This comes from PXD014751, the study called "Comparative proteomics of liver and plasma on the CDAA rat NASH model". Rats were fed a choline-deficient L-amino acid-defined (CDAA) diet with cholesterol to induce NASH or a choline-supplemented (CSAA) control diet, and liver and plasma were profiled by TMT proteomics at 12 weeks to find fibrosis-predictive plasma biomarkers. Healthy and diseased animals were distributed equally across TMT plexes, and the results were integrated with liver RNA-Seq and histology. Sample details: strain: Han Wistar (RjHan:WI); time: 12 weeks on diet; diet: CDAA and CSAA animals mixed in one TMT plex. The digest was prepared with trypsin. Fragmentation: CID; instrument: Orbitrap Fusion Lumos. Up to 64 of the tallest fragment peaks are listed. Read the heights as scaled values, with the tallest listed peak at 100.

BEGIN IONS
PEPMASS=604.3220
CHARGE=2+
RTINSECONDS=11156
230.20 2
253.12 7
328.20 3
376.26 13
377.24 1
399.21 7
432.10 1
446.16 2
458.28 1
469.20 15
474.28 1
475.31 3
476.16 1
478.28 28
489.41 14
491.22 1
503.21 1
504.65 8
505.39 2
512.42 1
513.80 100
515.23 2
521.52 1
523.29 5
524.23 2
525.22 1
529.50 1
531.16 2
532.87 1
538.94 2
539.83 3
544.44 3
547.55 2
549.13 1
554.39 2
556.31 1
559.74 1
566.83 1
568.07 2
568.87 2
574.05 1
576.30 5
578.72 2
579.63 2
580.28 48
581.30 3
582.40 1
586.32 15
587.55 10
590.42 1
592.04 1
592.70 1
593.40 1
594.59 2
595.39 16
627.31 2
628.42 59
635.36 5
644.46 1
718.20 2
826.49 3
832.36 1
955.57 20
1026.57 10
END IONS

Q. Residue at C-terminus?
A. Tyrosine (Y).

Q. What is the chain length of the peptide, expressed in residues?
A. Its length is 9 residues.

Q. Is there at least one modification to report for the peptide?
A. Yes, the peptide bears a TMT 6/10/11-plex tag on the N-terminus.

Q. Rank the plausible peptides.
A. [TMT6plex]-DLGLPTEAY, 0.99

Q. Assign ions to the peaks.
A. 253.12: y(2), 458.28: b(2), 580.28: y(5), 826.49: b(6), 955.57: b(7), 1026.57: b(8)